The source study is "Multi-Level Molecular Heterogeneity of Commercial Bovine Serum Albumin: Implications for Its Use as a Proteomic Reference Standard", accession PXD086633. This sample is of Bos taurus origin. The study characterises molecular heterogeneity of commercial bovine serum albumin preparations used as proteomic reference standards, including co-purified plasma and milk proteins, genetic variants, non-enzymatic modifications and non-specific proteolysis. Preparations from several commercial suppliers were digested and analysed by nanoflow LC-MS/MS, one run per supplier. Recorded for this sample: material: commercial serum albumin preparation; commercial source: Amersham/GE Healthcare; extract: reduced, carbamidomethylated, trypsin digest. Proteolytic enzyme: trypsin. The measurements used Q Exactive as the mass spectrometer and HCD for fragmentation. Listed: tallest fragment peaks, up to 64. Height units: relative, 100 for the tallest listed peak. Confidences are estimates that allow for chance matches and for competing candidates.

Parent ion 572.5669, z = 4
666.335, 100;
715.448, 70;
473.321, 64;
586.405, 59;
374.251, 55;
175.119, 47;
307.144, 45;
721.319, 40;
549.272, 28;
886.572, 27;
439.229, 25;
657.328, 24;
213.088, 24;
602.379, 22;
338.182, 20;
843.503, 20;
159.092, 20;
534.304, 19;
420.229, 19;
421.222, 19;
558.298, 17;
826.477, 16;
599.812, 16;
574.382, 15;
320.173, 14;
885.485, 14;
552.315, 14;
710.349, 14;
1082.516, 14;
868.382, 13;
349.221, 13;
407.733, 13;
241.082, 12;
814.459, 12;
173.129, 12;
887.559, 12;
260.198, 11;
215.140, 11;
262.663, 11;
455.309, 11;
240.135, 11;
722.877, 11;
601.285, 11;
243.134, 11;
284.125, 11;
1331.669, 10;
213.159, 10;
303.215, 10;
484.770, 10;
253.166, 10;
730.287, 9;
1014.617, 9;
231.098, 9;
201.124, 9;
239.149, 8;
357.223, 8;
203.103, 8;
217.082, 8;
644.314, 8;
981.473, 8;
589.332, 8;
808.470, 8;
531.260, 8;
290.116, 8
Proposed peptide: LRGKFPDATETDLQELVAKR (confidence 99%)
Monoisotopic mass: 2286.2332 Da; Precursor error: +2.3 ppm; Intensity explained: 59%; Cleavages seen: 12 of 19; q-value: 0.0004
Annotation: 175.119: y1; 303.215: y2; 374.251: y3; 473.321: y4; 586.405: y5; 715.448: y6; 843.503: y7; 455.309: b4; 602.379: b5; 814.459: b7; 407.733: b7(2+); 558.298: b10(2+); 1331.669: b12; 666.335: b12(2+); 722.877: b13(2+); 357.223: y3-NH3; 349.221: y6-H2O(2+); 826.477: y7-NH3; 253.166: b2-NH3; 484.770: b9-H2O(2+); 599.812: b11-H2O(2+); 657.328: b12-H2O(2+); 574.382: a5; 203.103: internal TE-CO; 213.088: internal PD; 213.159: internal LV; 215.140: internal EL-CO; 217.082: internal TD; 231.098: internal TE; 243.134: internal EL; 284.125: internal PDA